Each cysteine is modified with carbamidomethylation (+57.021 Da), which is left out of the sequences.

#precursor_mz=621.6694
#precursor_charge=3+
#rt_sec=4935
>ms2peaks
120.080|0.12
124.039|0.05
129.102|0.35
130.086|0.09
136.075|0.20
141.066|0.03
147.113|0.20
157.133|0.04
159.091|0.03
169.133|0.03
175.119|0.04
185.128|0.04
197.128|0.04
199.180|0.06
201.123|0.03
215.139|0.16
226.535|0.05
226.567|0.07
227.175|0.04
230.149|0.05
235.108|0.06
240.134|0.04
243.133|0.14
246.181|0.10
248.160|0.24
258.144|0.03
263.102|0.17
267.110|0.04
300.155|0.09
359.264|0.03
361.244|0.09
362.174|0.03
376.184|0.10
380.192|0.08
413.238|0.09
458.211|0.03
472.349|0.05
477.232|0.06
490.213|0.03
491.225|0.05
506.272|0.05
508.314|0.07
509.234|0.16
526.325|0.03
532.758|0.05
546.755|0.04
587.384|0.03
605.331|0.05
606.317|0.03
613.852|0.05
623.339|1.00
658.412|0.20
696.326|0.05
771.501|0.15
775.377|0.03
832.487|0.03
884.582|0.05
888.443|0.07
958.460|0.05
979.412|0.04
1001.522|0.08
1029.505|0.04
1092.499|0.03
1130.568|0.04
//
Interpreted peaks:
147.113,y1 +K
246.181,y2 +V
359.264,y3 +I
472.349,y4 +L
658.412,y6 +AD
771.501,y7 +I
884.582,y8 +I
979.412,b8
490.213,b8^2+
1092.499,b9 +I
546.755,b9^2+
696.326,b12^2+ +IAD
129.102,y1-H2O
130.086,y1-NH3
Best match: GMKEKEM[Oxidation]EIIADLIVK
Reliability: 60%
Competing matches: GM[Oxidation]KEKEMEIIADLIVK, probability 40%
Positional isomers that this scan does not fully resolve.
Source protein: Serine hydroxymethyltransferase (glyA, H9UAC1)
Residues: 369-384
Neutral mass: 1861.986 Da

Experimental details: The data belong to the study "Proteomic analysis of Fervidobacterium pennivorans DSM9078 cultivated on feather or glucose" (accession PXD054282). Sample source (organism): Fervidobacterium pennivorans DSM 9078. Sample details: strain: DSM 9078; genome: CP003260. Protease used: trypsin. The mass spectrometer used for acquisition was Orbitrap Exploris 480.